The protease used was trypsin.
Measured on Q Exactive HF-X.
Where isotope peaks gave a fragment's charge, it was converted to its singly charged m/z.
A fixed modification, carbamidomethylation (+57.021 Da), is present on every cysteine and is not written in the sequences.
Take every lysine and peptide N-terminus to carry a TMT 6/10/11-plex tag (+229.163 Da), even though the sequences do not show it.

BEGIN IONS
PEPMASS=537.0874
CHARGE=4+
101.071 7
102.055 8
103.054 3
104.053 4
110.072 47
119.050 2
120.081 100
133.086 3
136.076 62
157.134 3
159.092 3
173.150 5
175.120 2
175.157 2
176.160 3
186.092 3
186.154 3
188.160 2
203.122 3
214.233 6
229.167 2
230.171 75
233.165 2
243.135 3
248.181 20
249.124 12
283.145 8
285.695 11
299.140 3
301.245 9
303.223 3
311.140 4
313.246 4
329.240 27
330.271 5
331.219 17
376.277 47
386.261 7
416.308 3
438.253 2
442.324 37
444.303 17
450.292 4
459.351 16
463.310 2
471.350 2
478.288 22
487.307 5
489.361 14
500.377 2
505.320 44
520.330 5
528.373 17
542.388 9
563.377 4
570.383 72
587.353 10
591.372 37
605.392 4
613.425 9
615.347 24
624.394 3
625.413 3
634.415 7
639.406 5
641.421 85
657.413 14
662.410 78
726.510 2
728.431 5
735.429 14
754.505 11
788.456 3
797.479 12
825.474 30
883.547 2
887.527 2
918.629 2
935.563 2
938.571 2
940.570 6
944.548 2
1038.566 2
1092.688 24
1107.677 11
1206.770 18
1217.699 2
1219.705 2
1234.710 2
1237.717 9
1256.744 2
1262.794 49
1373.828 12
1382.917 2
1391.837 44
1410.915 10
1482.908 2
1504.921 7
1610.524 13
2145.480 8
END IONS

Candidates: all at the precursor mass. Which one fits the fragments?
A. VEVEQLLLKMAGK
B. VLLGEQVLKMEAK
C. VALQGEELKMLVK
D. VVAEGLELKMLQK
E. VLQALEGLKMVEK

E, that is, VLQALEGLKMVEK.

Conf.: 99%
Peaks accounted for:
| m/z | ion |
|---|---|
| 101.071 | imm Q |
| 102.055 | imm E |
| 104.053 | imm M |
| 230.171 | whole tag |
| 301.245 | a1 |
| 329.240 | b1 |
| 376.277 | y1 |
| 442.324 | b2 |
| 487.307 | y2-H2O |
| 505.320 | y2 |
| 528.373 | internal GLK |
| 542.388 | a3 |
| 570.383 | b3 |
| 613.425 | a4 |
| 624.394 | b4-NH3 |
| 641.421 | b4 |
| 657.413 | internal EGLK |
| 726.510 | a5 |
| 735.429 | y4 |
| 754.505 | b5 |
| 883.547 | b6 |
| 940.570 | b7 |
| 1092.688 | y5 |
| 1262.794 | y7 |
| 1373.828 | y8-H2O |
| 1382.917 | a9 |
| 1391.837 | y8 |
| 1410.915 | b9 |
| 1504.921 | y9 |